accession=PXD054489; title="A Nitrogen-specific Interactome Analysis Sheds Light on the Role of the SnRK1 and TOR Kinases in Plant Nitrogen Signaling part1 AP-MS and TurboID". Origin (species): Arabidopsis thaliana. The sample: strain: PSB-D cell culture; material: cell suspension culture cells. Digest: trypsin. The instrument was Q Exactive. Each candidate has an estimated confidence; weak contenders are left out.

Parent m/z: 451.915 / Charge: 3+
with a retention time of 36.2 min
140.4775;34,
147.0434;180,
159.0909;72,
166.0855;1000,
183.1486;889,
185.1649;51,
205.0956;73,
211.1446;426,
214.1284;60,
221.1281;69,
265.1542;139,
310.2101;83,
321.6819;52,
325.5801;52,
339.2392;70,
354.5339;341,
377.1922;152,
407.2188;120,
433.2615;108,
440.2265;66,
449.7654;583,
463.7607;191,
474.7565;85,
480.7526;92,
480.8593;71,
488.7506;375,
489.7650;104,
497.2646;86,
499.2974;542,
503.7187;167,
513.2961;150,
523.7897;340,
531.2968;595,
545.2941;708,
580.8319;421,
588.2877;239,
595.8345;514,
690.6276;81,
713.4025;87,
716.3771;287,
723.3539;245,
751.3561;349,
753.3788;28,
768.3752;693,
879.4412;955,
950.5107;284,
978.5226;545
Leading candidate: YGRPGGYKPIVF
Probability correct: 0.99
Elemental formula: C66H96N16O15 | Calculated monoisotopic mass: 1352.7241 Da | Intensity explained: 38% | Organism: Arabidopsis thaliana | Order not fixed by the main ion series: G2-R3, P4-G6
Marked peaks: 166.0855 [y1], 879.4412 [b8], 545.2941 [b10 2+], 595.8345 [y11 2+], 488.7506 [b9 2+], 751.3561 [b7], 723.3539 [a7], 588.2877 [b6], 377.1922 [b3], 265.1542 [y2], 310.2101 [internal PIV], 339.2392 [internal KPI], 440.2265 [b8 2+]